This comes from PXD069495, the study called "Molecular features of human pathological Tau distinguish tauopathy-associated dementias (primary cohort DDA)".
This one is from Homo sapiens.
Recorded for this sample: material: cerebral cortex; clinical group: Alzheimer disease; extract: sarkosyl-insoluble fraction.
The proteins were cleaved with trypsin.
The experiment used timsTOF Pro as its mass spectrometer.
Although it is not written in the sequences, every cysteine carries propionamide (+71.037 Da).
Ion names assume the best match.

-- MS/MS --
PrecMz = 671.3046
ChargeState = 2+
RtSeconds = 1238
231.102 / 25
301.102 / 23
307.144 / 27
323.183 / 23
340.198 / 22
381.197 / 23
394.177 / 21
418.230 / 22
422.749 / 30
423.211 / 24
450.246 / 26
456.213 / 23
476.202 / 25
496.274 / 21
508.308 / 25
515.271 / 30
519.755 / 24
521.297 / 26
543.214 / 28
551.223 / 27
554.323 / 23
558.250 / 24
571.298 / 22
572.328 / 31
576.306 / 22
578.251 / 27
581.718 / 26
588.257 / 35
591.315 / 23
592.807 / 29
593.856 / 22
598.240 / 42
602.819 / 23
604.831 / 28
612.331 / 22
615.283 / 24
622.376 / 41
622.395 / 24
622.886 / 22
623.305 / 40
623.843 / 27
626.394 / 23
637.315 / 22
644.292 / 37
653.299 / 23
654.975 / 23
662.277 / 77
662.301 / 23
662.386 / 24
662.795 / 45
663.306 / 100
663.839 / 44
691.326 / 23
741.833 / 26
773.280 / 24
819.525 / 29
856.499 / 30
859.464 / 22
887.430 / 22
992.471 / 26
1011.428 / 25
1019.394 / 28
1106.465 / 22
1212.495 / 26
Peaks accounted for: y4 578.251, b3 423.211, b9(2+) 598.240, p-H2O(2+) 662.301, p-NH3(2+) 662.795
What it could be: {"HVWPEDCEQK": "90%"}
Modifications: only the fixed ones | Elemental formula: C58H84N16O19S | Error: +9.5 ppm | Backbone bonds with an ion: 3 of 9 | Protein's organism: Homo sapiens | Order taken from the database: H1-W3, P4-D6, C7-Q9